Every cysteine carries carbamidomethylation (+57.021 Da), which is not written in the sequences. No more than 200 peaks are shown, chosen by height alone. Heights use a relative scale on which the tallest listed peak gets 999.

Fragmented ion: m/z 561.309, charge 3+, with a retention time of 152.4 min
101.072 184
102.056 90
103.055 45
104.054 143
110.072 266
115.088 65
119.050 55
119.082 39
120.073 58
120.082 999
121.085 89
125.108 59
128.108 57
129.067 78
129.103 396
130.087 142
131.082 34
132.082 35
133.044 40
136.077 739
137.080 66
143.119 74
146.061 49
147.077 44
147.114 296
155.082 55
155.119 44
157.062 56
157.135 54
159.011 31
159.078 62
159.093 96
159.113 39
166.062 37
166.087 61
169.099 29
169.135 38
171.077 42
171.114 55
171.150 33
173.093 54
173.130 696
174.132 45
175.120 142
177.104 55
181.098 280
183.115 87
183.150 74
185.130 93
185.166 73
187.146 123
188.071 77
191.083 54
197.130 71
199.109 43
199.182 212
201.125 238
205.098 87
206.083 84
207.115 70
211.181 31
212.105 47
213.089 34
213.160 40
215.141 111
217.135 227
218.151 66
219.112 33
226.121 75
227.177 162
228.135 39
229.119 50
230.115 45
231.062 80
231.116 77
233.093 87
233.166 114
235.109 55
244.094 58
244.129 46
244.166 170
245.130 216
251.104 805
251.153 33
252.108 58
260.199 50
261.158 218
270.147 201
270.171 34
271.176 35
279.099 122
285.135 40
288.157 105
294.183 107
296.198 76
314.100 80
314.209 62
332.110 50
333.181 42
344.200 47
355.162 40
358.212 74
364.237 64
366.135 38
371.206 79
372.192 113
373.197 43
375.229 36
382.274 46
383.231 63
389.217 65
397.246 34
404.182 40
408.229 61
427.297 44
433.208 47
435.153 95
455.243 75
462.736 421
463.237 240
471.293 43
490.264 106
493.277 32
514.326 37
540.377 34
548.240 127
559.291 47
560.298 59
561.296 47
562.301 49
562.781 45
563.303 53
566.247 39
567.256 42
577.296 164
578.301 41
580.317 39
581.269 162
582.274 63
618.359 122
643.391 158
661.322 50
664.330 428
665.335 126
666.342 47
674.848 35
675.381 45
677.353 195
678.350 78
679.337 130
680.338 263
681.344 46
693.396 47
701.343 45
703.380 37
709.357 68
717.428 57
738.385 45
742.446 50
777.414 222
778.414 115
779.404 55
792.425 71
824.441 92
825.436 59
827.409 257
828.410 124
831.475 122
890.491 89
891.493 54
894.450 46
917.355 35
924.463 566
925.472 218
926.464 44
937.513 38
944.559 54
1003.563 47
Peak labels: 251.10: a2, 136.08: imm Y, 664.33: y6, 129.10: y1-H2O, 147.11: y1, 777.41: y7, 261.16: y2, 270.15: SSL-H2O internal, 101.07: imm Q, 577.30: y5, 130.09: y1-NH3, 679.34: b6, 548.24: b5-H2O, 665.34: y6 M+1, 279.10: b2, 778.41: y7 M+1, 372.19: y3-NH3, 490.26: y4, 288.16: SSL internal, 435.15: b4-H2O, 890.49: y8, 371.21: y3-H2O, 296.20: SLL-H2O internal, 792.43: b7, 137.08: imm Y M+1, 389.22: y3, 314.21: SLL internal, 252.11: a2 M+1, 891.49: y8 M+1, 661.32: b6-H2O, 559.29: y5-H2O, 666.34: y6 M+2, 244.13: y2-NH3, 427.30: SLLL internal, 373.20: y3-NH3 M+1, 578.30: y5 M+1, 404.18: SSTQ internal, 566.25: b5, 366.14: b3, 131.08: y2++
Match: DYSSLLLLLSSTQNK
Confidence in the match: high
Modifications: none; Molecular formula: C74H124N18O26; Matched intensity: 31%; Bond coverage: 12 of 14; From protein: Coatomer subunit beta' (SEC27, A0A1D8PPV5); Species: Candida albicans; Precursor neutral mass: 1680.905 Da

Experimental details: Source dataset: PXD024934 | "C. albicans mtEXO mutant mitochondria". Sampled organism(s): Candida albicans. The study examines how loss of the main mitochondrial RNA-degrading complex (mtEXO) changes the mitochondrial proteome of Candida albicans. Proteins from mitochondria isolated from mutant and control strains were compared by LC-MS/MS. Experimental condition: material: isolated mitochondria; extract: FASP trypsin digest. Protease: trypsin. The instrument was LTQ Orbitrap Elite, and the fragmentation method was HCD.